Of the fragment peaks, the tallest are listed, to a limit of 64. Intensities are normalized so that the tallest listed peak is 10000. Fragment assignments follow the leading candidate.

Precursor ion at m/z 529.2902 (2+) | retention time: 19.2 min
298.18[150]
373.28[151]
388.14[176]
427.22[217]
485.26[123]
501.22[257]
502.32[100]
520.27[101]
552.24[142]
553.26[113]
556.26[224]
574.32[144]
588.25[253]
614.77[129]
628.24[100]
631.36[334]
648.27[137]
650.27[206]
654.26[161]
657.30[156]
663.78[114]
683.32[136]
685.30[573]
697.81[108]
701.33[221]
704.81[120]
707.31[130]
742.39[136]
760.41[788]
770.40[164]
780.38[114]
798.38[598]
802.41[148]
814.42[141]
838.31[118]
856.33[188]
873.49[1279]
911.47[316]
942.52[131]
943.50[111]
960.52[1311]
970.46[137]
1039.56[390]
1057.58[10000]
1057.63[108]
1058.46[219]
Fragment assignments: y3 +LLK 373.28, y4 +E 502.32, y5 +E 631.36, y6 +E 760.41, y7 +L 873.49, y8 +S 960.52, b3 +PSL 298.18, b4 +E 427.22, b5 +E 556.26, b6 +E 685.30, b7 +L 798.38, b8 +L 911.47, y6-H2O 742.39, y8-H2O 942.52, y8-NH3 943.50, b7-H2O 780.38, a6 657.30, a7 770.40, p 1057.58, EELL internal 485.26, LEEE internal 501.22
Shortlist:
#1 PSLEEELLK, 0.99
Formula: C47H80N10O17
Mass error: -4.2 ppm
Matched intensity: 81%
Protein: Protein GrpE (grpE, B2UL08)
Taxon: Akkermansia muciniphila
Cleavage: one end was not made by the enzyme

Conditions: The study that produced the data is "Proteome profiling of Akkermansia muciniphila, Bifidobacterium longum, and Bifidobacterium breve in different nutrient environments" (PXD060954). The specimen is from Akkermansia muciniphila ATCC BAA-835. Recorded for this sample: strain: ATCC BAA-835; treatment: monoculture; medium: BHI base medium; material: cell pellet; time: 24 h. The protease here was trypsin. Recorded on timsTOF Pro.